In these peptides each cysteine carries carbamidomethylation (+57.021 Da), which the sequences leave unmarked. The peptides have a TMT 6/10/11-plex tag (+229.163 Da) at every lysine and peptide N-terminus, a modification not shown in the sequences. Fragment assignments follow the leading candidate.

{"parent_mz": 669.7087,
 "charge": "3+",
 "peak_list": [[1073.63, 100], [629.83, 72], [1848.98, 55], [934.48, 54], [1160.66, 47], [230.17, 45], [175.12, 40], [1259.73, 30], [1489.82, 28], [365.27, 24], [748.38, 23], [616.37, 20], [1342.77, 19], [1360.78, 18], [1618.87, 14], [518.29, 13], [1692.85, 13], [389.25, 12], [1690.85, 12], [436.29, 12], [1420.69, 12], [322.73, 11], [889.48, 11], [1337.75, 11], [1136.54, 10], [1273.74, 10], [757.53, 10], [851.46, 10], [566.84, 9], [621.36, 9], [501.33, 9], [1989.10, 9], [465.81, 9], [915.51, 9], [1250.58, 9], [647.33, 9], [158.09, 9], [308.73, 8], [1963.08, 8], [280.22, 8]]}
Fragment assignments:
175.12	y1 +R
389.25	y3 +TL
518.29	y4 +E
647.33	y5 +E
748.38	y6 +T
934.48	y8 +SV
1136.54	y10 +SD
1250.58	y11 +N
1420.69	y13 +GL
322.73	b2 2+ +KG
757.53	b3 +L
436.29	b4 2+ +N
1073.63	b6 +SD
1160.66	b7 +S
1259.73	b8 +V
1360.78	b9 +T
1489.82	b10 +E
1618.87	b11 +E
158.09	y1-NH3
621.36	b8-H2O 2+
1342.77	b9-H2O
851.46	b12-H2O 2+
230.17	whole tag
Hits:
#1 KGLNSDSVTEETLR (very high, 99%)
Formula: C79[13C]8H149N21[15N]2O30 | Theoretical neutral mass: 2006.1050 Da | Precursor error: -0.4 ppm | Explained intensity: 65% | Bond coverage: 11 of 13 | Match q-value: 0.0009 | Taxon: Mus musculus | Neutral mass: 2006.104 Da | Residues whose order the peaks leave open: S5-D6, T12-L13

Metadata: Organism of origin: Mus musculus. Conditions of this sample: strain: C57BL/6J; genotype: wild type. Digestion of the proteins employed trypsin. The peptides were measured on Orbitrap Fusion Lumos.